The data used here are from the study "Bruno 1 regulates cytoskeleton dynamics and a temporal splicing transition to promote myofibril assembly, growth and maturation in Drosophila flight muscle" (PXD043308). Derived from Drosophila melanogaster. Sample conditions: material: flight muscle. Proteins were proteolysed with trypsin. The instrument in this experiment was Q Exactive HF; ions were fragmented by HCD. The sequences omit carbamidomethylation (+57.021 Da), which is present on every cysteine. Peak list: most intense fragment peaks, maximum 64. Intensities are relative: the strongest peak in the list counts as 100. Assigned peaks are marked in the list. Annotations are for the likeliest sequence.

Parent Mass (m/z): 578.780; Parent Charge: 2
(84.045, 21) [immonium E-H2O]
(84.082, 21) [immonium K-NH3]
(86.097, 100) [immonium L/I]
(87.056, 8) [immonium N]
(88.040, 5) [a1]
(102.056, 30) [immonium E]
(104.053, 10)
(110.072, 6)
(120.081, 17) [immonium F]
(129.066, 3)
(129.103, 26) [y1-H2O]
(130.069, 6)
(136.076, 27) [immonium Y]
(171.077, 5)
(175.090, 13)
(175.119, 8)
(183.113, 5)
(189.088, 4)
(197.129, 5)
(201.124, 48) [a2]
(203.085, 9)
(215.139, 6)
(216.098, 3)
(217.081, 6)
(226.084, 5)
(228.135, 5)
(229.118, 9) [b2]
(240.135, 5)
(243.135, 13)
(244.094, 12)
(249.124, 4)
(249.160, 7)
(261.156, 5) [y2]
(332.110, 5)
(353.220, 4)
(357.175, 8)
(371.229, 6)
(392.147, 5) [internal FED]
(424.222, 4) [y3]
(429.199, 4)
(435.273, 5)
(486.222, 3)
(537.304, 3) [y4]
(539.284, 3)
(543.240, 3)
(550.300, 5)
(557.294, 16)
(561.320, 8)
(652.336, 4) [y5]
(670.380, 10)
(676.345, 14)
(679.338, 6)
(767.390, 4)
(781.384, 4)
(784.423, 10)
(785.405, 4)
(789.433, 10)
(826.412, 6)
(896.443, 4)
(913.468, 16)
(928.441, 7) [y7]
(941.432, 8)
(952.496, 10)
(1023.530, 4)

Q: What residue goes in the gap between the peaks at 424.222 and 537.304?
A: Between the peaks lies a gap of 113.082, matching leucine or isoleucine (L/I), for which the residue mass is 113.084.

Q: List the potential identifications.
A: DIFEDLYNK (prob. 99%)

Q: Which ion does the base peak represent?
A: m/z: 86.097 | Ion: immonium L/I | Description: the immonium ion of leucine or isoleucine

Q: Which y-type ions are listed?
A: y2, y3, y4, y5 and y7.

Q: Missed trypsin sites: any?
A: It has none.

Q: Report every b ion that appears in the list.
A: b2.